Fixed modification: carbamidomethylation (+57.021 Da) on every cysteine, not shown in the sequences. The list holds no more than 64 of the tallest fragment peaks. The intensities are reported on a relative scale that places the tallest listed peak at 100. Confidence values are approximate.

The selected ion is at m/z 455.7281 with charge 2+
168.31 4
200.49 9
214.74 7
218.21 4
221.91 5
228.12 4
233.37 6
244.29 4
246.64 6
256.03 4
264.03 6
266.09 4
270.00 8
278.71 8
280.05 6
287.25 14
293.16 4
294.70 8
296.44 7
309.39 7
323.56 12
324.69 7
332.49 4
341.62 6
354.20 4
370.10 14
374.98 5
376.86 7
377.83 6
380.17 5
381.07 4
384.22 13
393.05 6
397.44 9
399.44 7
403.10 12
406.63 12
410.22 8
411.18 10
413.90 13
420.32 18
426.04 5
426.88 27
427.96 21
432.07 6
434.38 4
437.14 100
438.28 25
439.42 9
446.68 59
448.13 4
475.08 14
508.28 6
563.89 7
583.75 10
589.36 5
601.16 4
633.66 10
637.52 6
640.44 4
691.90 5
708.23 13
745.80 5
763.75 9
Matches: {"AMSLADFR": "90%"}
Elemental formula: C39H63N11O12S
Precursor error: +4.2 ppm
Matched intensity: 35%
Bonds covered: 4 of 7
Measured neutral mass: 909.442 Da
Stretches of unproven order: S3-L4, D6-R8
Interpreted peaks:
168.31 4 ?
200.49 9 ?
214.74 7 ?
218.21 4 ?
221.91 5 ?
228.12 4 ?
233.37 6 ?
244.29 4 ?
246.64 6 ?
256.03 4 ?
264.03 6 ?
266.09 4 ?
270.00 8 ?
278.71 8 ?
280.05 6 ?
287.25 14 ?
293.16 4 ?
294.70 8 ?
296.44 7 ?
309.39 7 ?
323.56 12 ?
324.69 7 ?
332.49 4 ?
341.62 6 ?
354.20 4 ?
370.10 14 ?
374.98 5 ?
376.86 7 ?
377.83 6 ?
380.17 5 ?
381.07 4 ?
384.22 13 ?
393.05 6 ?
397.44 9 ?
399.44 7 ?
403.10 12 b4
406.63 12 ?
410.22 8 ?
411.18 10 ?
413.90 13 ?
420.32 18 y7²⁺
426.04 5 ?
426.88 27 ?
427.96 21 ?
432.07 6 ?
434.38 4 ?
437.14 100 y3
438.28 25 y3 iso1
439.42 9 ?
446.68 59 p-H2O²⁺
448.13 4 ?
475.08 14 ?
508.28 6 y4
563.89 7 ?
583.75 10 ?
589.36 5 ?
601.16 4 ?
633.66 10 ?
637.52 6 ?
640.44 4 ?
691.90 5 ?
708.23 13 y6
745.80 5 ?
763.75 9 ?

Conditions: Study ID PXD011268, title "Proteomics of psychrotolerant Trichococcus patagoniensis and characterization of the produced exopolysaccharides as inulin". The sample was taken from Trichococcus patagoniensis. Recorded for this sample: strain: DSM 18806T; material: cells; treatment: growth at 30 °C; extract: French press lysate, in-gel tryptic digest; fraction: gel slice a. The enzyme used for digestion was trypsin. MS instrument: LTQ Orbitrap | fragmentation: CID. Low-resolution MS/MS; allow 0.5 m/z on fragment masses.